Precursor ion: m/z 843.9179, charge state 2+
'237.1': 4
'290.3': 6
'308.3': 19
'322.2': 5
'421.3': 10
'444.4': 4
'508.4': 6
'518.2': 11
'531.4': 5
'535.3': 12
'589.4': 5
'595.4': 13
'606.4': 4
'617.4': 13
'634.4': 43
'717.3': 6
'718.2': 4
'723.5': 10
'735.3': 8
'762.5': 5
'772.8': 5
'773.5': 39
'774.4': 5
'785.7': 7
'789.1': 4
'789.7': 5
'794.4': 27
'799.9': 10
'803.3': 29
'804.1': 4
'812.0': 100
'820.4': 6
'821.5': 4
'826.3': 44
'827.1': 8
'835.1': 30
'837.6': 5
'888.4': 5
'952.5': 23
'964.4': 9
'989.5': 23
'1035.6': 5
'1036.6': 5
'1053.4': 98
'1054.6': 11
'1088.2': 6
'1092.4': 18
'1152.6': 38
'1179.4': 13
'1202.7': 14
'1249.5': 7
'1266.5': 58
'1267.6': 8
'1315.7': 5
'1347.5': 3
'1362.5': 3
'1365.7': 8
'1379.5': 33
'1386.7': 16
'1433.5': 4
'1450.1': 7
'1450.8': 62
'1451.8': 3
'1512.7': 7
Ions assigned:
y2: 322.2
y4: 508.4
y5: 595.4
y6: 723.5
y8: 952.5
y9: 1053.4
y10: 1152.6
y11: 1266.5
y12: 1379.5
y13: 1450.8
y14++: 794.4
b2: 237.1
b3: 308.3
b5: 535.3
b6: 634.4
b7: 735.3
b9: 964.4
b10: 1092.4
b11: 1179.4
b13: 1365.7
b14: 1512.7
y7-NH3: 820.4
y9-H2O: 1035.6
y12-NH3: 1362.5
b3-H2O: 290.3
b5-NH3: 518.2
b6-NH3: 617.4
a6: 606.4
y3 or b4: 421.3
precursor-H2O++: 835.1
y7-NH3 isotope: 821.5
y11 isotope: 1267.6
y13 isotope: 1451.8
ID: VHALNVTDNQSSVM[Oxidation]R (confidence 99%)
Elemental formula: C68H115N23O25S
Backbone bonds with an ion: 12 of 14
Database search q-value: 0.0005
Protein's organism: Acetobacterium wieringae

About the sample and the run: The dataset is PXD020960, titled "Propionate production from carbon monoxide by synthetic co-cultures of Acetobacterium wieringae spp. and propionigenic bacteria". The study's record names Acetobacterium wieringae and Anaerotignum neopropionicum DSM 3847. The sample: strain: Acetobacterium wieringae strain JM + Anaerotignum neopropionicum DSM 3847; material: cell pellet; treatment: carbon monoxide with 20 mM acetate; medium: basal medium with 1 mM formate, 0.1 g/L yeast extract, 20 mM acetate, CO/N2/CO2 (50:30:20) headspace; time: day 15; extract: SDS lysate, in-gel trypsin digest; fraction: gel slice 3. Enzyme: trypsin. Instrument: LTQ Orbitrap, CID. Fragment masses are of low resolution, good to about 0.5 m/z.